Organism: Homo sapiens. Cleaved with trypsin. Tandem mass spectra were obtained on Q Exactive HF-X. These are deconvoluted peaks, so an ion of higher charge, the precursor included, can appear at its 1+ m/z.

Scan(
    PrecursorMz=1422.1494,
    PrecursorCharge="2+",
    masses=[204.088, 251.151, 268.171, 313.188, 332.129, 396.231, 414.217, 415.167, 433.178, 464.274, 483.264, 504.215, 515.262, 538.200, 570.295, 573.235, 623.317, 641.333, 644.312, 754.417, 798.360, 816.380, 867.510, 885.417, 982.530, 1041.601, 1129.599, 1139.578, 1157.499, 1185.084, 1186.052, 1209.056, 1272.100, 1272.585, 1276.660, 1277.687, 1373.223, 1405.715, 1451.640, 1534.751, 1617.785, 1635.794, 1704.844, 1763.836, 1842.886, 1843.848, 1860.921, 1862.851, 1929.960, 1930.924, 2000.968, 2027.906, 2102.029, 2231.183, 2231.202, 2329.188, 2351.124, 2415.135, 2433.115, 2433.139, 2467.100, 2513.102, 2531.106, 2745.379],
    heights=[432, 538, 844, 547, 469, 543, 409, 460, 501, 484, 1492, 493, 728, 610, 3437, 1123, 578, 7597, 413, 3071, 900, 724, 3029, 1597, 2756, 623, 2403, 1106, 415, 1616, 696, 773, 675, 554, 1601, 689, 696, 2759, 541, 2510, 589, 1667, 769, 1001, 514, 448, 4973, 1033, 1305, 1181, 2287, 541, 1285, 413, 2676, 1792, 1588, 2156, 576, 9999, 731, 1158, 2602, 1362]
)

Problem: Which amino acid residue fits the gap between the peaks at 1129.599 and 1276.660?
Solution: The observed gap, 147.061, agrees with the residue mass of phenylalanine (F), 147.068.

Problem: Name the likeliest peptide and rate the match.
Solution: IAQPSM(ox)TAS(ph)PQTEEFFDLIASSQSR(+6) (near certain, 99%)

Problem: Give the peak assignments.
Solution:
- 268.17: y(2)
- 313.19: b(3)
- 332.13: PSM(ox) internal
- 396.23: y(3)
- 433.18: PSM(ox)T internal
- 483.26: y(4)
- 504.22: PSM(ox)TA internal
- 570.30: y(5)
- 623.32: y(6)-H2O
- 641.33: y(6)
- 644.31: b(6)
- 754.42: y(7)
- 816.38: b(8)
- 867.51: y(8)
- 885.42: b(9)-H3PO4
- 982.53: y(9)
- 1129.60: y(10)
- 1276.66: y(11)
- 1405.72: y(12)
- 1534.75: y(13)
- 1617.79: y(14)-H2O
- 1635.79: y(14)
- 1763.84: y(15)
- 1842.89: y(16)-H2O
- 1843.85: y(16)-NH3
- 1860.92: y(16)
- 1929.96: y(17)-H3PO4
- 2000.97: y(18)-H3PO4
- 2027.91: y(17)
- 2102.03: y(19)-H3PO4
- 2433.14: y(22)-H3PO4
- 2513.10: y(22)-H2O
- 2531.11: y(22)

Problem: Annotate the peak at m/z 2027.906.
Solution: mz=2027.906; ion=y(17); description=the last 17 residues (SPQTEEFFDLIASSQSR), charge 1+

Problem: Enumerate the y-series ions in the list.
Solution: y2, y3, y4, y5, y6, y7, y8, y9, y10, y11, y12, y13, y14, y15, y16, y17 and y22.